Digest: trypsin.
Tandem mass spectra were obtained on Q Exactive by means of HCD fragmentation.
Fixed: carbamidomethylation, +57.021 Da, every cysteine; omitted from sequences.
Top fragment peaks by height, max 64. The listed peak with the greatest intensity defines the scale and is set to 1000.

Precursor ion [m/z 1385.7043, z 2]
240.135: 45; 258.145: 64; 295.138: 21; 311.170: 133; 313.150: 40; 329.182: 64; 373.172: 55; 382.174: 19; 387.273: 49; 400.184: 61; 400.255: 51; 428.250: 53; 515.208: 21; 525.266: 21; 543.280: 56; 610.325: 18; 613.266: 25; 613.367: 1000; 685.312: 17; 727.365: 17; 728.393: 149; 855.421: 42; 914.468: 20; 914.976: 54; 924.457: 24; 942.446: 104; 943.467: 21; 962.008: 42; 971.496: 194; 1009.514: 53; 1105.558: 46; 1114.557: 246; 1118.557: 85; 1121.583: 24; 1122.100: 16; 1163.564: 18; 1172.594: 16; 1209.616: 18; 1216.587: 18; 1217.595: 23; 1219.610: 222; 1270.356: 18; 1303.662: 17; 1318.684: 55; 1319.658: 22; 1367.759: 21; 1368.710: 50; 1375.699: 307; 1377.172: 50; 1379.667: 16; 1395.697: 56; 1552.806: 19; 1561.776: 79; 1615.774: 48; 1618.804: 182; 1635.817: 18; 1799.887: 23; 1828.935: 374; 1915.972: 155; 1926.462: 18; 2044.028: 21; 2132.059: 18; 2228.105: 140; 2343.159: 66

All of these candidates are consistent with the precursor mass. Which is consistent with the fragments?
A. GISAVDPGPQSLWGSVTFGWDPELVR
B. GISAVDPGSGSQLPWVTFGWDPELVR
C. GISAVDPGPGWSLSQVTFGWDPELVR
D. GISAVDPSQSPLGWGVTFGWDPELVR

D

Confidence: fairly confident, 90%
Peaks accounted for:
387.273	y3
613.367	y5
728.393	y6
914.468	y7
971.496	y8
1118.557	y9
1219.610	y10
1318.684	y11
1375.699	y12
1561.776	y13
1618.804	y14
1828.935	y16
914.976	y16^2
1915.972	y17
2044.028	y18
2228.105	y20
1114.557	y20^2
2343.159	y21
258.145	b3
329.182	b4
428.250	b5
543.280	b6
727.365	b8
855.421	b9
942.446	b10
1209.616	b13
1395.697	b14
1799.887	b18
1105.558	y20-H2O^2
1163.564	y21-NH3^2
240.135	b3-H2O
311.170	b4-H2O
525.266	b6-H2O
924.457	b10-H2O
1635.817	b17-NH3
400.255	a5
1377.172	prec-NH3^2
295.138	internal PSQ-H2O
313.150	internal PSQ
373.172	internal SAVD
400.184	internal PSQS